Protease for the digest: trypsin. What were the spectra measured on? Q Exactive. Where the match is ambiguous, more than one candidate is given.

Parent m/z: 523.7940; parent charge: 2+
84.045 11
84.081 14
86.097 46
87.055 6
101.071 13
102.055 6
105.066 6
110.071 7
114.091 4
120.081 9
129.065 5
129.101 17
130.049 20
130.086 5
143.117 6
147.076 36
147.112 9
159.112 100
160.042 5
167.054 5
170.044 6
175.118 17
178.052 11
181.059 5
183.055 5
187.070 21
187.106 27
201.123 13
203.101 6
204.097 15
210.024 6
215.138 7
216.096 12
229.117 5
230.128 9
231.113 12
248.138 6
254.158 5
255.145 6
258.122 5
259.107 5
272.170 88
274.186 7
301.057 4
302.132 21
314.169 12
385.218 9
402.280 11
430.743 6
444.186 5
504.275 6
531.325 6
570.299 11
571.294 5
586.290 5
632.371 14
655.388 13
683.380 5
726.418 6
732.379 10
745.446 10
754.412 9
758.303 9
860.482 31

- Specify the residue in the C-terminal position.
  K, that is, lysine.

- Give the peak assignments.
  147.112,y1 +K
402.280,y3 +VR
531.325,y4 +E
632.371,y5 +T
745.446,y6 +L
860.482,y7 +D
430.743,y7²⁺
187.106,b2 +SV
302.132,b3 +D
129.101,y1-H2O
130.086,y1-NH3
159.112,a2
385.218,internal EVR
84.045,immonium E-H2O
84.081,immonium K-NH3
86.097,immonium L/I
102.055,immonium E

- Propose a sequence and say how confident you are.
  SVDLTEVRK
Confidence: almost certain, 99%
Alternatives: none

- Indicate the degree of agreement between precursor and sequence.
  Calc. m/z 523.7957, error -3.2 ppm.

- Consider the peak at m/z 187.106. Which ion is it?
  m/z 187.106 = b2; the first 2 residues (SV), charge 1+.

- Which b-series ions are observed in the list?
  b2 and b3.

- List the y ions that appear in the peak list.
  y1, y3, y4, y5, y6 and y7.